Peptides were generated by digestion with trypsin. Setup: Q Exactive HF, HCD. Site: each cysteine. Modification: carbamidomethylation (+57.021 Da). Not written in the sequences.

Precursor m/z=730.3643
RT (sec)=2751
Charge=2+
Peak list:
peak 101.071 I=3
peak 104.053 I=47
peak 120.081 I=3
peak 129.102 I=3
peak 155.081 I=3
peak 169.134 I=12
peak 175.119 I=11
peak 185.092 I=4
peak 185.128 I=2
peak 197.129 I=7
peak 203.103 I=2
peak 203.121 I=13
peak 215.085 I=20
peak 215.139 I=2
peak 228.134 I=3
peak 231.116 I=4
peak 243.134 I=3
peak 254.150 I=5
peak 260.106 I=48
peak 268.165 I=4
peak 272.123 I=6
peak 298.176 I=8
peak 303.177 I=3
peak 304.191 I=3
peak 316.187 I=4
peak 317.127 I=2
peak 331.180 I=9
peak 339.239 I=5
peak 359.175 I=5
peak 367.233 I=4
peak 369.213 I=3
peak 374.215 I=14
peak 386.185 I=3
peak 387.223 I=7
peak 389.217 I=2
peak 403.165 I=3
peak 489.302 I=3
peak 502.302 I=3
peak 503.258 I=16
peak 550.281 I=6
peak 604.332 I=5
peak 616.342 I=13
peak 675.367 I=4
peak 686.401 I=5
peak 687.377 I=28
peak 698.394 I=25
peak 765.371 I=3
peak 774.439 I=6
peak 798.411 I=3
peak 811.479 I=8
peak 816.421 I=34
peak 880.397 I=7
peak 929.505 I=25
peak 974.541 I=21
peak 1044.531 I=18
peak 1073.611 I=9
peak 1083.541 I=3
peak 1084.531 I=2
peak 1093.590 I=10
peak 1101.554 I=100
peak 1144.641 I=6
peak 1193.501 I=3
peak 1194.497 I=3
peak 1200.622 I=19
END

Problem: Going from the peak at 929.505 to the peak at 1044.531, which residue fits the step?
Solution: gap=115.026; residue=aspartate (D); residue mass=115.027

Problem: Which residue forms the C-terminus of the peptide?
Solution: Arginine, i.e. R.

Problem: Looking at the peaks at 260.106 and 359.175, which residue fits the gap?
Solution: The step is 99.069; valine (V) has residue mass 99.068 and matches it.

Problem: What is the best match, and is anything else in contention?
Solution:
1. GAMVGDLEALEAQR [99%]

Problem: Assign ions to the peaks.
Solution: [(101.071, "a2"), (104.053, "immonium M"), (175.119, "y1"), (185.128, "int(AL)"), (203.121, "int(MV-CO)"), (215.139, "int(LE-CO)"), (231.116, "int(MV)"), (243.134, "int(LE)"), (260.106, "b3"), (272.123, "int(VGD)"), (303.177, "y2"), (331.180, "a4"), (359.175, "b4"), (374.215, "y3"), (403.165, "int(MVGD)"), (503.258, "y4"), (616.342, "y5"), (687.377, "y6"), (798.411, "y7-H2O"), (816.421, "y7"), (929.505, "y8"), (1044.531, "y9"), (1083.541, "y10-H2O"), (1084.531, "y10-NH3"), (1101.554, "y10"), (1200.622, "y11")]

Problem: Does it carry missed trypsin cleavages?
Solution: No, none.

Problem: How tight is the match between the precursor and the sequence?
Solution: The calculated m/z equals 730.3641; accordingly, the error equals +0.3 ppm.